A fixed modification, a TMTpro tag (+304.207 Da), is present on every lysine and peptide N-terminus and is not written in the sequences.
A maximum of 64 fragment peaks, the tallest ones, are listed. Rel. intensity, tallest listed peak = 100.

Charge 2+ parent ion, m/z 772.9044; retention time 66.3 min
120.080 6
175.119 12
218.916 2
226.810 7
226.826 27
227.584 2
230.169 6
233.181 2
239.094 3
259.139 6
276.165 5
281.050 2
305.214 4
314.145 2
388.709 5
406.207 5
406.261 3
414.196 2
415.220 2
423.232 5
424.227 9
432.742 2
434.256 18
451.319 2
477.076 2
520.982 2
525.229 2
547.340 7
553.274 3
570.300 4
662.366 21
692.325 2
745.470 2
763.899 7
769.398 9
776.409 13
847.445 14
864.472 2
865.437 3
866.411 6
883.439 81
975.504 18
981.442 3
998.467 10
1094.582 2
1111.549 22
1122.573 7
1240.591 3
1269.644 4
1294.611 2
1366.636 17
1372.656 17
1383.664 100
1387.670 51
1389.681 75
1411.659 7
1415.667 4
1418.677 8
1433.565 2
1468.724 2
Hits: {"ELDNAQFFTR": "very high, 99%"}
Elemental formula: C63[13C]7H106N16[15N]2O21; Calculated mass: 1543.7955 Da; Precursor mass error: -0.8 ppm; Share of listed intensity explained: 45%; Bonds covered: 9 of 9
Fragment annotation: 120.08 -> immonium F; 175.12 -> y_1; 259.14 -> y_2-NH3; 276.17 -> y_2; 305.21 -> cleaved tag; 314.15 -> int. NAQ; 406.21 -> y_3-NH3; 406.26 -> a_1; 414.20 -> int. LDNA; 423.23 -> y_3; 434.26 -> b_1; 547.34 -> b_2; 553.27 -> y_4-NH3; 570.30 -> y_4; 662.37 -> b_3; 763.90 -> prec-H2O^2; 769.40 -> y_6; 776.41 -> b_4; 847.45 -> b_5; 865.44 -> y_7-H2O; 866.41 -> y_7-NH3; 883.44 -> y_7; 975.50 -> b_6; 981.44 -> y_8-NH3; 998.47 -> y_8; 1094.58 -> a_7; 1111.55 -> y_9; 1122.57 -> b_7; 1269.64 -> b_8

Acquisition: The digest was prepared with trypsin. Source instrument: Orbitrap Fusion Lumos.